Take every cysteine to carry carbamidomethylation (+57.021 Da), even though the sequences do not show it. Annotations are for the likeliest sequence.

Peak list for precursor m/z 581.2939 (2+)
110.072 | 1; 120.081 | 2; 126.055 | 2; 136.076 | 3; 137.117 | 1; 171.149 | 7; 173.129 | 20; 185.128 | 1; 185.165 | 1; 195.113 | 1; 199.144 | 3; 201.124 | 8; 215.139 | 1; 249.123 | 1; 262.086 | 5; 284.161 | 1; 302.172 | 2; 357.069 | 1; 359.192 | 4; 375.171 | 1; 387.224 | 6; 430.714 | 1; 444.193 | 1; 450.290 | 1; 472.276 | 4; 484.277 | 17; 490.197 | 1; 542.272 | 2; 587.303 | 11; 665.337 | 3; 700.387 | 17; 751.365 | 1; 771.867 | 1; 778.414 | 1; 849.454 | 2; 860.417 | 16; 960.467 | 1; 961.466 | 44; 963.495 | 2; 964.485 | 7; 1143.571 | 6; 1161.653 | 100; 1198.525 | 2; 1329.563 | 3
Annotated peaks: y_1 +R[Label:13C(6)15N(4)] at 185.128 | y_3 +SS at 359.192 | y_4 +I at 472.276 | y_5 +D at 587.303 | y_6 +L at 700.387 | y_7 +C at 860.417 | y_7 2+ at 430.714 | y_8 +T at 961.466 | b_2 +SI at 201.124 | b_3 +T at 302.172 | b_3-H2O at 284.161 | b_4-H2O at 444.193 | a_2 at 173.129 | int(IT) at 215.139 | int(TC) at 262.086 | int(ITC) at 375.171 | int(TCLD) at 490.197
ID: SITCLDISSR[Label:13C(6)15N(4)]
Estimated confidence: near certain, 99%
Mods: a heavy SILAC label on R10
Calculated mass: 1160.5735 Da
Mass error: -0.2 ppm
Intensity explained: 44%
Bond coverage: 7 of 9
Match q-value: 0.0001
Source protein: Proteasomal ATPase-associated factor 1 (PAAF1, Q9BRP4)
Location: 94-103
Taxon: Homo sapiens
Neutral mass: 1160.573 Da

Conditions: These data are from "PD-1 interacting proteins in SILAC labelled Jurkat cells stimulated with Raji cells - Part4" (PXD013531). This sample is of Homo sapiens origin. Recorded for this sample: strain: Jurkat T cells with heavy-labelled Raji B cells; material: PD-1-OST affinity-purified complexes from cell lysate; extract: Strep-Tactin affinity purification. The protease used was trypsin. The measurements were made on Orbitrap Fusion Lumos. Fragment peaks have been charge-reduced to 1+ wherever their charge could be determined.